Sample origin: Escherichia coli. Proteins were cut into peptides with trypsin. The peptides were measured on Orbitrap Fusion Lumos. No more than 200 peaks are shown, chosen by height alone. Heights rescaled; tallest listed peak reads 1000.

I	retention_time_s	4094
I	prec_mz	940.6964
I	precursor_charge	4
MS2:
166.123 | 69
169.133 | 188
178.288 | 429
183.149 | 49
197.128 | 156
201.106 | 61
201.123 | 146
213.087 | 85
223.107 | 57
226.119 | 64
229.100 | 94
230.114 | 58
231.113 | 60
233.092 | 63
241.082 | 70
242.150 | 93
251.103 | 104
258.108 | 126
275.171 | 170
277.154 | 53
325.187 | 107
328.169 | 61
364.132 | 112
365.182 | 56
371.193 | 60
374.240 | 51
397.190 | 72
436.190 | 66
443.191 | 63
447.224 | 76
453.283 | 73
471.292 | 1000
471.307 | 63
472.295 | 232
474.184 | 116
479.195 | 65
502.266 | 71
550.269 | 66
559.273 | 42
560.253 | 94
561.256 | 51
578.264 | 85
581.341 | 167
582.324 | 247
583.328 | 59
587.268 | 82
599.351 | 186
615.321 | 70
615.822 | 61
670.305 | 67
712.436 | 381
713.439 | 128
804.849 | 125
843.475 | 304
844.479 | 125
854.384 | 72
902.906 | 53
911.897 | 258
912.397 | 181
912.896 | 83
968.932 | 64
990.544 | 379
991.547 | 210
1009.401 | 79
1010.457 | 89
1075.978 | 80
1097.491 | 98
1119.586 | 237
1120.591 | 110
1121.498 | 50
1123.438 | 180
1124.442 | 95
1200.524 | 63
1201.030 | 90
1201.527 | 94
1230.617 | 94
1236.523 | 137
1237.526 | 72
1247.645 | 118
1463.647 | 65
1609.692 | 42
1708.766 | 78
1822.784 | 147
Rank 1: YSMPVPMMNIINGGEHADNNVDIQEFMIQPVGAK
Confidence: 90%
Modifications: none
Formula: C163H255N43O51S4
Calculated mass: 3758.7565 Da
Precursor error: -0.0 ppm
Cleavages seen: 13 of 33
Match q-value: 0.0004
Protein: Enolase (eno, P0A6Q1)
Neutral mass: 3758.756 Da
What each peak is: 471.292 [y5] | 712.436 [y7] | 990.544 [y9] | 843.475 [y8] | 582.324 [y6-NH3] | 1119.586 [y10] | 472.295 [y5 M+1] | 991.547 [y9 M+1] | 169.133 [internal-PV-CO] | 599.351 [y6] | 275.171 [y3] | 197.128 [internal-PV] | 201.123 [y2-NH3] | 713.439 [y7 M+1] | 258.108 [internal-QE] | 844.479 [y8 M+1] | 1247.645 [y11] | 474.184 [internal-PMMN] | 364.132 [b3-H2O] | 1120.591 [y10 M+1] | 325.187 [internal-QPV] | 251.103 [b2] | 1201.527 [b22²⁺ M+2] | 560.253 [b5-H2O] | 229.100 [internal-MP] | 1230.617 [y11-NH3] | 242.150 [internal-IQ] | 1201.030 [b22²⁺ M+1] | 578.264 [b5] | 587.268 [internal-PMMNI] | 615.321 [y11-H2O²⁺] | 670.305 [internal-PVPMMN] | 550.269 [a5] | 479.195 [b4] | 226.119 [internal-QP] | 1200.524 [b22²⁺] | 233.092 [b2-H2O] | 443.191 [internal-DNNV] | 615.822 [y11-H2O²⁺ M+1] | 328.169 [internal-MPV] | 201.106 [internal-MP-CO] | 371.193 [internal-IQE] | 583.328 [y6-NH3 M+1] | 230.114 [internal-QE-CO] | 223.107 [a2] | 374.240 [y4] | 561.256 [b5-H2O M+1]